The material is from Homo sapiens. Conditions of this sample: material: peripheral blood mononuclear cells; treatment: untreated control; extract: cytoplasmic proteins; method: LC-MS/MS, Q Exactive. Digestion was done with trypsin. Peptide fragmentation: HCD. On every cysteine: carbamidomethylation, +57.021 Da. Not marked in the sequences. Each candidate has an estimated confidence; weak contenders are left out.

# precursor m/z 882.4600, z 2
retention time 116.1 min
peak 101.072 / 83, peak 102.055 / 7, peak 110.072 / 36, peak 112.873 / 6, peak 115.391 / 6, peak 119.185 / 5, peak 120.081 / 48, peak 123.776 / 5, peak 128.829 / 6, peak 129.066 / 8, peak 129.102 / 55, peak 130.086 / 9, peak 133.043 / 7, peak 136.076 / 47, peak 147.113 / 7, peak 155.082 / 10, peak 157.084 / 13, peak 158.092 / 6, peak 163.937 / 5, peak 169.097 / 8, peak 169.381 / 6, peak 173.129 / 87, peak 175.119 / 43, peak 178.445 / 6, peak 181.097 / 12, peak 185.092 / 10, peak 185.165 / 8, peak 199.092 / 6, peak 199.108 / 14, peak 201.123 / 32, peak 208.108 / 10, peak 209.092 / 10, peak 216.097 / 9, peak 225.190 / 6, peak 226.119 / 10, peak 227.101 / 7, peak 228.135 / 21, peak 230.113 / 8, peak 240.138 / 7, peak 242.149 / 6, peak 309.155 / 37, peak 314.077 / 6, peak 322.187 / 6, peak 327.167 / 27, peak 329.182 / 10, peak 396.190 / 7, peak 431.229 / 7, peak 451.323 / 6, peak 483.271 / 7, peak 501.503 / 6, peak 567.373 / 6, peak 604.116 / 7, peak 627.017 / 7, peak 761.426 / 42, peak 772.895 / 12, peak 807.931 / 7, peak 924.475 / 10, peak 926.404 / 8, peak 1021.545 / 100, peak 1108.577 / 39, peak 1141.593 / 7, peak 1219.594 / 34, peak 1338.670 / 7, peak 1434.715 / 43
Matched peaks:
y(1) +R	175.119
y(2) +F	322.187
y(6)	761.426
y(8) +PY	1021.545
y(9) +S	1108.577
b(2) +TV	201.123
b(3) +Q	329.182
y(1)-NH3	158.092
y(13)-H2O++	772.895
a(2)	173.129
PT-H2O internal	181.097
SP internal	185.092
PT internal	199.108
QS internal	216.097
QP internal	226.119
VQ internal	228.135
TQ internal	230.113
QL internal	242.149
QPT-H2O internal	309.155
QPT internal	327.167
imm. Q	101.072
imm. F	120.081
imm. Y	136.076
ID: TVQPTQSPYPTQLFR via the M+1 peak (fairly confident, 90%)
Elemental formula: C80H123N21O24; Bonds covered: 7 of 14; From protein: ETS-related transcription factor Elf-1 (ELF1, P32519); Organism: Homo sapiens; Neutral mass: 1762.905 Da (M+1 peak)